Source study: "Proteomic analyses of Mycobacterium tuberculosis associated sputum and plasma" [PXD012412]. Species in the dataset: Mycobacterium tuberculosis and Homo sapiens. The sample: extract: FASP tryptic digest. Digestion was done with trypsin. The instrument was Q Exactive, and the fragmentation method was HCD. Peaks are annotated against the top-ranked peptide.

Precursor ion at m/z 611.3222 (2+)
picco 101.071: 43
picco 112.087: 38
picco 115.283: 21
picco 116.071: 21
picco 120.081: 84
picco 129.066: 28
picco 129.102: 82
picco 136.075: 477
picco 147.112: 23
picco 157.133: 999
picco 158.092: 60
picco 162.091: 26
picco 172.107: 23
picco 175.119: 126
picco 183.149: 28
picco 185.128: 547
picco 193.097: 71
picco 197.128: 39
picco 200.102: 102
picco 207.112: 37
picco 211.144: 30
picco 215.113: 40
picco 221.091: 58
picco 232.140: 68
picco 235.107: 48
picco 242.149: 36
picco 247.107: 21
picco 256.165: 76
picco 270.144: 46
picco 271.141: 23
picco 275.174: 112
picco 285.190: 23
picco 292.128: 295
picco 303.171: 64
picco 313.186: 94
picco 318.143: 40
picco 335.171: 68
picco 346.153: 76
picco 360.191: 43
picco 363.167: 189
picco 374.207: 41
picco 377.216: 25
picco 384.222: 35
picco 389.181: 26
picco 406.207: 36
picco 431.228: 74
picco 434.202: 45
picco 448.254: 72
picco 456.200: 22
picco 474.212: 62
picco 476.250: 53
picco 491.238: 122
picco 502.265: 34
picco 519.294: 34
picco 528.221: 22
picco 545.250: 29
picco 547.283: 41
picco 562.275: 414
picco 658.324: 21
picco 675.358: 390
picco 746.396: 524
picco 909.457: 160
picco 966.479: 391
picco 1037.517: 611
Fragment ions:
ion	m/z
a2	157.13
y10	1037.52
b2	185.13
y7	746.40
immonium Y	136.08
y5	562.28
y9	966.48
y6	675.36
int(AGY)	292.13
int(AGYA)	363.17
y8	909.46
y1	175.12
y4	491.24
int(AQ)	200.10
b4	313.19
y3-17	346.15
b3	256.17
a5	448.25
int(GY-28)	193.10
y2	232.14
y4-17	474.21
y1-17	158.09
int(GY)	221.09
b5	476.25
int(YA)	235.11
immonium Q	101.07
b6	547.28
y2-17	215.11
immonium R-17	112.09
int(YA-28)	207.11
int(IAG)	242.15
int(ALAQ)	384.22
a6	519.29
y5-17	545.25
int(AG)	129.07
a4	285.19
int(AQ-28)	172.11
Possible identities: {"AIAGYALAQMGR": "99%"}
Calculated monoisotopic mass: 1220.6336 Da
Explained intensity: 85%
Cleavages seen: 9 of 11
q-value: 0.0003
Peptide ends: one end was not made by the enzyme
Order taken from the database: A1-I2, Q9-M10